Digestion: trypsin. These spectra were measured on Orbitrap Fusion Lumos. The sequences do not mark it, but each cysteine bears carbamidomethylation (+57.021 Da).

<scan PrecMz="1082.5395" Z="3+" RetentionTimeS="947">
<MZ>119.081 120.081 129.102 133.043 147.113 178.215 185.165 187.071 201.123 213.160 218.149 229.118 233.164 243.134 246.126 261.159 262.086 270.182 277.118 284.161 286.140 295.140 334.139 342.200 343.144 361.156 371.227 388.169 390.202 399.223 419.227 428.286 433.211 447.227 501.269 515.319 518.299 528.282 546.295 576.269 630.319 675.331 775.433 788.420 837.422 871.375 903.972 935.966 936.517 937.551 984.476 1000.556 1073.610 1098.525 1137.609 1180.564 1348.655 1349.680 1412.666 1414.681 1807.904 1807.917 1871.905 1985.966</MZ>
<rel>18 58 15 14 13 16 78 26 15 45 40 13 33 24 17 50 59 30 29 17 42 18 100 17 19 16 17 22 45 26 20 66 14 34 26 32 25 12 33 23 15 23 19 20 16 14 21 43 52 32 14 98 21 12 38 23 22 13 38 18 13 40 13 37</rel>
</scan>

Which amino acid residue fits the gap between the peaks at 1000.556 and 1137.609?
Gap 137.053: histidine (H), residue mass 137.059.

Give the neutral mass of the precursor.
First m/z − 1.00728, then × 3: 3244.597 Da.

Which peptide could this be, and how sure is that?
LVGEFLEVTCINPTFICDHPQIM[Oxidation]SPLAK
P(correct): 99%

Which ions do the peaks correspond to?
147.113: y1, 218.149: y2, 428.286: y4, 515.319: y5, 775.433: y7, 1000.556: y9, 1137.609: y10, 1412.666: y12, 935.966: y16^2, 213.160: b2, 270.182: b3, 399.223: b4, 546.295: b5, 788.420: b7, 129.102: y1-18, 201.123: y2-17, 1073.610: y10-64, 984.476: y17-17^2, 528.282: b5-18, 185.165: a2, 371.227: a4, 518.299: a5, 286.140: int VGE, 334.139: int GEF, 342.200: int LEV, 343.144: int VTC-18, 361.156: int VTC, 390.202: int EFL, 433.211: int VGEF, 447.227: int GEFL, 120.081: immonium F, 133.043: immonium C(cam)

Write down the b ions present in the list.
b2, b3, b4, b5 and b7.

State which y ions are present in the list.
y1, y2, y4, y5, y7, y9, y10, y12 and y16.

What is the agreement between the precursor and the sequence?
Expected m/z 1082.5396; deviation -0.1 ppm.

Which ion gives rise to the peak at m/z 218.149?
The peak at m/z 218.149 belongs to y2, i.e. the last 2 residues (AK), charge 1+.